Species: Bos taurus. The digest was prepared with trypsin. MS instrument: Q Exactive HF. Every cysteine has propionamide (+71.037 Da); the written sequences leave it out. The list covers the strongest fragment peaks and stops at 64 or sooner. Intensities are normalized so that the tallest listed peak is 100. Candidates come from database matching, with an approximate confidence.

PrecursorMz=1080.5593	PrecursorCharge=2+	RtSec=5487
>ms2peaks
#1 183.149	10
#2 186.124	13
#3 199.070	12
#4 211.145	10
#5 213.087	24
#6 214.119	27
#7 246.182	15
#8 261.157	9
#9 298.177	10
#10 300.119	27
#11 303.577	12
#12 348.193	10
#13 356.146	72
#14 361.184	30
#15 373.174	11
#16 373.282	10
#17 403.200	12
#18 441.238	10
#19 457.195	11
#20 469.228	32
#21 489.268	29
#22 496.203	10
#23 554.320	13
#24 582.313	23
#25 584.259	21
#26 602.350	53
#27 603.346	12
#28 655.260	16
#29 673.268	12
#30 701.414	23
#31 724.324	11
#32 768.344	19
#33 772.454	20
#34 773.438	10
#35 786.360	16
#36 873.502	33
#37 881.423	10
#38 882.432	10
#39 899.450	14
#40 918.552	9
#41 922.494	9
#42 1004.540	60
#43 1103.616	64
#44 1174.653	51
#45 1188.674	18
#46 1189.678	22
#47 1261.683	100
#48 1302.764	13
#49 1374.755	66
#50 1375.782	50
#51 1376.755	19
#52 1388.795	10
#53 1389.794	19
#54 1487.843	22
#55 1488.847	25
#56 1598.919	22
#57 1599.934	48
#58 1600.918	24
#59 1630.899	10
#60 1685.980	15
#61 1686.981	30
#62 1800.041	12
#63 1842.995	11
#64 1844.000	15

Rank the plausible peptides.
DTTPDE[Methyl]LLSAVMTAVLQDVK
Certainty: 90%
Could also be: none close

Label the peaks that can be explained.
- 246.182: y(2)
- 489.268: y(4)
- 602.350: y(5)
- 701.414: y(6)
- 772.454: y(7)
- 873.502: y(8)
- 1004.540: y(9)
- 1103.616: y(10)
- 1174.653: y(11)
- 1261.683: y(12)
- 1374.755: y(13)
- 1487.843: y(14)
- 1630.899: y(15)
- 1842.995: y(17)
- 673.268: b(6)
- 786.360: b(7)
- 899.450: b(8)
- 199.070: b(2)-H2O
- 300.119: b(3)-H2O
- 655.260: b(6)-H2O
- 768.344: b(7)-H2O
- 881.423: b(8)-H2O
- 213.087: int PD
- 356.146: int PDE[Methyl]
- 403.200: int AVMT
- 457.195: int TPDE[Methyl]
- 469.228: int PDE[Methyl]L
- 582.313: int PDE[Methyl]LL
- 882.432: b(8)-H2O+i
- 1488.847: y(14)+i
- 1844.000: y(17)+i

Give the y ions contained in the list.
y2, y4, y5, y6, y7, y8, y9, y10, y11, y12, y13, y14, y15 and y17.